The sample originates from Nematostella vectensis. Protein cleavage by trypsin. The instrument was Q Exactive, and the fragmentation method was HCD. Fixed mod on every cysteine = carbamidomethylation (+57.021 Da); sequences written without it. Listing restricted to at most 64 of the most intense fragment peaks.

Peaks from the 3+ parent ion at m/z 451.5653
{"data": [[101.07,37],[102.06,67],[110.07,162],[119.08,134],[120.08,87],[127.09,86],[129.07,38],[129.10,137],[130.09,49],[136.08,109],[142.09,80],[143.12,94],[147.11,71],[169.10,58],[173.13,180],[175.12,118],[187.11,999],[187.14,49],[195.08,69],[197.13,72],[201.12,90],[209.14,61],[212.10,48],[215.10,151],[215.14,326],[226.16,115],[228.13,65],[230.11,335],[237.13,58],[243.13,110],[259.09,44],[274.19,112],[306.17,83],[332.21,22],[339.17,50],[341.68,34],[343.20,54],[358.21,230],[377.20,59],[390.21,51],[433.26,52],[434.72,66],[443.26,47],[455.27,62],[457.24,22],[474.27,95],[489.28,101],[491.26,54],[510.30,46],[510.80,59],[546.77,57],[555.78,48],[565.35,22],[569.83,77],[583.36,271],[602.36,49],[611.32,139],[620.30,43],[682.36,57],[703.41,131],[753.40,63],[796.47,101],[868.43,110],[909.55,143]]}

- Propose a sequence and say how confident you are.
  LEELDAAHAEVR
Estimated confidence: 99%

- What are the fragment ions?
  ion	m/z
imm. E	102.06
imm. H	110.07
y1	175.12
a2	215.14
b2	243.13
y2	274.19
y5 2+	306.17
y6 2+	341.68
y7 2+	377.20
y8 2+	434.72
y4-NH3	457.24
y4	474.27
y9 2+	491.26
y10-H2O 2+	546.77
y10 2+	555.78
y5	611.32
y11 2+	620.30
y6	682.36
y7	753.40
y8	868.43

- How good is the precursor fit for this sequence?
  Error +0.6 ppm vs. calculated m/z 451.5650.